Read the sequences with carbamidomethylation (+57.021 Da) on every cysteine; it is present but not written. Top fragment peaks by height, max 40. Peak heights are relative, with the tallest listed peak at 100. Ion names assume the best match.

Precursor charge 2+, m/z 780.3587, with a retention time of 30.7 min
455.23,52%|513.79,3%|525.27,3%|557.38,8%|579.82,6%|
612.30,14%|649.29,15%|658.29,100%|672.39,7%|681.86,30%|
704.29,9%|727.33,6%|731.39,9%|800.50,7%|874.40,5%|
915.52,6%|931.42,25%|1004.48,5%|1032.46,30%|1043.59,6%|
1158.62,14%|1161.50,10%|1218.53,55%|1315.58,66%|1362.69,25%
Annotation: 525.27 (y5) | 612.30 (y6) | 727.33 (y7) | 874.40 (y8) | 931.42 (y9) | 1032.46 (y10) | 1161.50 (y11) | 1218.53 (y12) | 1315.58 (y13) | 658.29 (y13++) | 649.29 (y13-H2O++)
Potential peptides:
1. IMPGETGFDSYGASK - 0.99
Elemental formula: C68H102N16O24S
Precursor error: +3.5 ppm
Bonds covered: 9 of 14
Precursor neutral mass: 1558.703 Da
Termini: one end was not made by the enzyme

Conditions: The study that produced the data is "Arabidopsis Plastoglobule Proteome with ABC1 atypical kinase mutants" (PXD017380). Sample species: Arabidopsis thaliana. Experimental condition: strain: Col-0; time: 2.5 weeks growth; medium: soil, 16 hour photoperiod. The protease used was trypsin. Mass spectrometer: Q Exactive.